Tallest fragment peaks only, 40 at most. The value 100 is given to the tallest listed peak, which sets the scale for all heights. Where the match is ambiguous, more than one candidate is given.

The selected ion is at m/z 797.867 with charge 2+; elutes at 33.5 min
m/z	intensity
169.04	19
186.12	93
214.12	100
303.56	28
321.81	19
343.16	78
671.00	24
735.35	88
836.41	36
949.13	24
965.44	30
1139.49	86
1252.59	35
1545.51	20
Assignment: NVELC(pam)ETPSTSDTK (0.90)
Mods: propionamide on C5
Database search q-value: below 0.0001
Measured neutral mass: 1593.719 Da
Order not fixed by the main ion series: N1-V2, P8-K14
Peak identities:
169.04	19	?
186.12	93	a2
214.12	100	b2
303.56	28	?
321.81	19	?
343.16	78	b3
671.00	24	?
735.35	88	y7
836.41	36	y8
949.13	24	?
965.44	30	y9
1139.49	86	y10
1252.59	35	?
1545.51	20	?

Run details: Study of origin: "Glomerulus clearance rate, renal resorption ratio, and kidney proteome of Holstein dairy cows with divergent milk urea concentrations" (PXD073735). This sample is of Bos taurus origin. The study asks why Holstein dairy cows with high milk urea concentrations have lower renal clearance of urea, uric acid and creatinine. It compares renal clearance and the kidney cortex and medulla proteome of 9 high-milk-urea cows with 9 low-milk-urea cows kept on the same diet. The sample: strain: German Holstein; material: kidney cortex and medulla; medium: total mixed ration, 15% crude protein. Protease used: trypsin. The instrument used was Q Exactive HF.